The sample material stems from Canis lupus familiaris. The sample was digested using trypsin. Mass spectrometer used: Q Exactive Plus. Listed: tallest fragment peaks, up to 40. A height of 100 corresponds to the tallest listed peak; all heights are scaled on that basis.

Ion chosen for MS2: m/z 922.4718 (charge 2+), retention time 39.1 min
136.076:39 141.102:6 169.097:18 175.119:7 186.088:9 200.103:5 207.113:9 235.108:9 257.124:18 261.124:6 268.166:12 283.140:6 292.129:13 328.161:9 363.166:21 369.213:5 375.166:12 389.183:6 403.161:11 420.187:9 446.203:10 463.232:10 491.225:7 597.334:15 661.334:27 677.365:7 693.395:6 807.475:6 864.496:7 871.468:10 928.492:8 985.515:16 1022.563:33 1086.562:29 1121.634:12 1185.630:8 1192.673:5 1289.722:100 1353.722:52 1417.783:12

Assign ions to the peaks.
  1289.722 y13-CH4SO
  1353.722 y13
  136.076 imm. Y
  1022.563 y10-CH4SO
  1086.562 y10
  661.334 y5
  363.166 b3
  169.097 int(AP)
  257.124 int(AQG)
  985.515 y9
  597.334 y5-CH4SO
  1417.783 y15-CH4SO
  268.166 int(PAV)
  1121.634 y11-CH4SO
  403.161 b4-NH3
  871.468 y7
  463.232 a5
  207.113 a2
  328.161 int(AQGA)
  235.108 b2
  186.088 int(QG)
  420.187 b4
  928.492 y8
  1185.630 y11
  864.496 y8-CH4SO
  175.119 y1
  491.225 b5
  677.365 y13²⁺
  807.475 y7-CH4SO
  141.102 int(AP-CO)
  200.103 int(AQ)
  369.213 int(PAVT)
  1192.673 y12-CH4SO

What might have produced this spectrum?
YAQGAPAVTGGPIPEM[Oxidation]LR
Probability correct: 0.99

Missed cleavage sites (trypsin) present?
Missed cleavages: none.

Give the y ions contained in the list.
y1, y5, y7, y8, y9, y10, y11 and y13.

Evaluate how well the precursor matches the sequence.
The calculated m/z is 922.4722, so the error is -0.4 ppm.

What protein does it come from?
Cathepsin D (CTSD, Q4LAL9), residues 55 to 72; it is shared, with other genes numbering 3.